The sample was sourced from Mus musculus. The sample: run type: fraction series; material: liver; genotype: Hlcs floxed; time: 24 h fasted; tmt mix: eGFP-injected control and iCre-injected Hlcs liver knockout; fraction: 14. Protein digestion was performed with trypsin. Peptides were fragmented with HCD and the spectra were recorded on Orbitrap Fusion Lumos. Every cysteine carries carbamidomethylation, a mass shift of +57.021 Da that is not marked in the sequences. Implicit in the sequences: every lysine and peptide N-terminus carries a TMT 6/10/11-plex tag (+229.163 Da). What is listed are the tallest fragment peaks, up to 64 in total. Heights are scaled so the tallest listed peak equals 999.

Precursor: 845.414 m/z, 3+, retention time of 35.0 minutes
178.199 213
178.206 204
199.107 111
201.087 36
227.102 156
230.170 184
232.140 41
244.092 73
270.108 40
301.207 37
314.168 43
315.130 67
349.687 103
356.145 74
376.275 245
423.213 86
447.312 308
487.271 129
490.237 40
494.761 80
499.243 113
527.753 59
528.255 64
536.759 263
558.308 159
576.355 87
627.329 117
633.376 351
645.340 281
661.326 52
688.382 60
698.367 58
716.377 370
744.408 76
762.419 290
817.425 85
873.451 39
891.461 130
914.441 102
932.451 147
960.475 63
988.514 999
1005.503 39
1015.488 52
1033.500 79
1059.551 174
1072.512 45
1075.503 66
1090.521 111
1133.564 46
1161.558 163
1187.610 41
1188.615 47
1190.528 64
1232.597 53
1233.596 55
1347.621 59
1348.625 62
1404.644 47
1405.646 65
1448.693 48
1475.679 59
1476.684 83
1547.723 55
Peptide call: AGEASAESTGAADGAAPEEGEAK (confidence 99%)
PTMs: only the fixed ones | Elemental formula: C98[13C]8H170N26[15N]2O43 | Explained intensity: 78% | Bonds covered: 20 of 22 | Residues the ladder does not order: G2-E3, E7-S8
Peak assignments: y7+ (988.514); b6+ (716.377); y4+ (633.376); y2+ (447.312); y5+ (762.419); b5+ (645.340); y1+ (376.275); tag ion (230.170); y8+ (1059.551); b11+ (1161.558); b4+ (558.308); internal PE (227.102); b8+ (932.451); y6+ (891.461); b3+ (487.271); b5-H2O+ (627.329); internal PE-CO (199.107); b10+ (1090.521); b8-H2O+ (914.441); y3+ (576.355); b15+ M+1 (1476.684); y7++ (494.761); b9+ (1033.500); y5-H2O+ (744.408); internal PEE (356.145); internal ADG (244.092); internal GAAD (315.130); b14+ M+1 (1405.646); b13+ M+1 (1348.625); a6+ (688.382); b13+ (1347.621); b15+ (1475.679); b6-H2O+ (698.367); b12+ M+1 (1233.596); b12+ (1232.597); b9-H2O+ (1015.488); y10+ M+1 (1188.615); b14+ (1404.644); a11+ (1133.564); b10-H2O+ (1072.512); y10+ (1187.610); y6-H2O+ (873.451); a9+ (1005.503); b1+ (301.207); internal EA (201.087)